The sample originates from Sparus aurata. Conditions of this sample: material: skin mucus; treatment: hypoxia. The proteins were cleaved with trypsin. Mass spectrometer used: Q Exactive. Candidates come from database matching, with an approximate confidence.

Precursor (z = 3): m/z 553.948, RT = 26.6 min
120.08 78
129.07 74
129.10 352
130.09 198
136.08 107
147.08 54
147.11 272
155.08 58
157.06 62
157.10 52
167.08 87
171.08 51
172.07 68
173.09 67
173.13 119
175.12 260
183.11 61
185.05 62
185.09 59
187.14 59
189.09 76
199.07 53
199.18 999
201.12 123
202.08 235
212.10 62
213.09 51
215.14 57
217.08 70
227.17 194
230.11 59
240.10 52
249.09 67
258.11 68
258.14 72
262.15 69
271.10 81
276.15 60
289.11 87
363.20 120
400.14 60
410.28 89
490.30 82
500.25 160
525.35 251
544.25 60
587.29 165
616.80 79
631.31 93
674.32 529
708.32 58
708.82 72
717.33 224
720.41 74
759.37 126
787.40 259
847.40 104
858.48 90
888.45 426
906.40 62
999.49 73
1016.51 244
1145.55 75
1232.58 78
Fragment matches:
mz,ion
171.08,int(TS-H2O)
173.13,int(IS-CO)
175.12,y1
183.11,int(IS-H2O)
187.14,int(TL-CO)
189.09,int(TS)
199.07,int(SE-H2O)
199.18,a2
201.12,int(IS)
202.08,int(SN)
212.10,int(QT-H2O)
215.14,int(TL)
217.08,int(SE)
227.17,b2
230.11,int(QT)
240.10,int(EQ-H2O)
258.11,int(EQ)
262.15,y2
271.10,int(SNS-H2O)
289.11,int(SNS)
363.20,y3
500.25,y4
587.29,y5
616.80,y11(2+)
674.32,y6
708.32,y13-H2O(2+)
708.82,y13-NH3(2+)
717.33,y13(2+)
787.40,y7
888.45,y8
1016.51,y9
1145.55,y10
1232.58,y11
Candidate: LISNSEQTLSSHTSR - 99%
Modified residues: none; Formula: C67H114N22O27; Theoretical neutral mass: 1658.8224 Da; Bonds covered: 12 of 14; Organism: Sparus aurata